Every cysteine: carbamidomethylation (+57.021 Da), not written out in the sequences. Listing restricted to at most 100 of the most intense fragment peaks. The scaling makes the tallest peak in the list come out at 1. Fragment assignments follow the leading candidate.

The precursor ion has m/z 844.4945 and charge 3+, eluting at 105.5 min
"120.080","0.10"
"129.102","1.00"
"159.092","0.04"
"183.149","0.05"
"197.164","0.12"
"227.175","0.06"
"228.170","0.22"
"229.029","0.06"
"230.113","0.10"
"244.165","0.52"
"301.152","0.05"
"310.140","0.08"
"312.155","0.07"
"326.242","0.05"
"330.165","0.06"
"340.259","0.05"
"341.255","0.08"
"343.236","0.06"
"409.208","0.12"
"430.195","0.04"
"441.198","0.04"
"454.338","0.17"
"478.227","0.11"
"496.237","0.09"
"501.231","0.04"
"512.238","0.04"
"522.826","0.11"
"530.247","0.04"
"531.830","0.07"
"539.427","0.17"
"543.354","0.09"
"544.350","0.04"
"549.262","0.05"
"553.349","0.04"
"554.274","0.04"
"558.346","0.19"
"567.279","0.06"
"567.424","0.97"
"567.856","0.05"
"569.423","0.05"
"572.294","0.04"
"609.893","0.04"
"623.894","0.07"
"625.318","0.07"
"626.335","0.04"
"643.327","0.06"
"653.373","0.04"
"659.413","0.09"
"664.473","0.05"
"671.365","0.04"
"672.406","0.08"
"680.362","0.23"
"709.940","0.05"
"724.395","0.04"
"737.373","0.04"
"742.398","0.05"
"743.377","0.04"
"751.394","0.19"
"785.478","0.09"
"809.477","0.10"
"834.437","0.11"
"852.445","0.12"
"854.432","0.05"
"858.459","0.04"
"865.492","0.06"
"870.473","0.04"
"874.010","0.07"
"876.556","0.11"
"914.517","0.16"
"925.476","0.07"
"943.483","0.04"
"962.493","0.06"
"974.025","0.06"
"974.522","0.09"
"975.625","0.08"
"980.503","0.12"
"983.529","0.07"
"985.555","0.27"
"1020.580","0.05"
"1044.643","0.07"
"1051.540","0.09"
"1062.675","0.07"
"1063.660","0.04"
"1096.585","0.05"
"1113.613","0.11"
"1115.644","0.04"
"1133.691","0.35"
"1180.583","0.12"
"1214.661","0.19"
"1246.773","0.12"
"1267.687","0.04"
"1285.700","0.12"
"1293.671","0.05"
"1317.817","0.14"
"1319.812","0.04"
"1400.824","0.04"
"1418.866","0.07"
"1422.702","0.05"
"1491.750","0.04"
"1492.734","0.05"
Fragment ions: 227.175 is int. LL, 228.170 is b2, 230.113 is int. TQ, 244.165 is y2, 301.152 is int. ATQ, 310.140 is int. PPD, 312.155 is int. PDV, 326.242 is int. VLL, 330.165 is int. IES, 340.259 is int. LLL, 341.255 is b3, 343.236 is y3, 409.208 is int. PPDV, 430.195 is int. TQAE, 454.338 is b4, 496.237 is int. PPDVS, 522.826 is b10-H2O++, 531.830 is b10++, 539.427 is a5, 543.354 is y5, 558.346 is b11-H2O++, 567.279 is int. PPDVSA, 567.424 is b5, 623.894 is b12++, 659.413 is b13++, 664.473 is b6, 672.406 is y6, 709.940 is b14++, 785.478 is y7, 809.477 is b16++, 865.492 is b17-NH3++, 874.010 is b17++, 876.556 is b8, 914.517 is y8, 974.025 is y19-H2O++, 974.522 is y19-NH3++, 975.625 is b9, 985.555 is y9, 1044.643 is b10-H2O, 1062.675 is b10, 1096.585 is y10-NH3, 1113.613 is y10, 1133.691 is b11, 1214.661 is y11, 1246.773 is b12, 1267.687 is y12-H2O, 1285.700 is y12, 1317.817 is b13, 1418.866 is b14
Potential peptides:
#1 KVLLLPPDVSALATQAEIESIVKP	very high
PTMs: none
Theoretical neutral mass: 2530.4622 Da
Mass error: -0.2 ppm
Intensity explained: 60%
Bonds covered: 19 of 23
Protein match: Reticulon-4 (RTN4, Q9NQC3)
Position in protein: 947-970
Neutral mass: 2530.462 Da
Stretches of unproven order: K1-V2, P7-D8, S20-I21, K23-P24

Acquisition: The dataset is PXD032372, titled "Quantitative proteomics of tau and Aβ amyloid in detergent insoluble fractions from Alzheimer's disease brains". The sample is from Homo sapiens. The protein sample was treated with Lys-N for digestion. The peptide ions were fragmented by HCD; the mass spectrometer was Orbitrap Eclipse.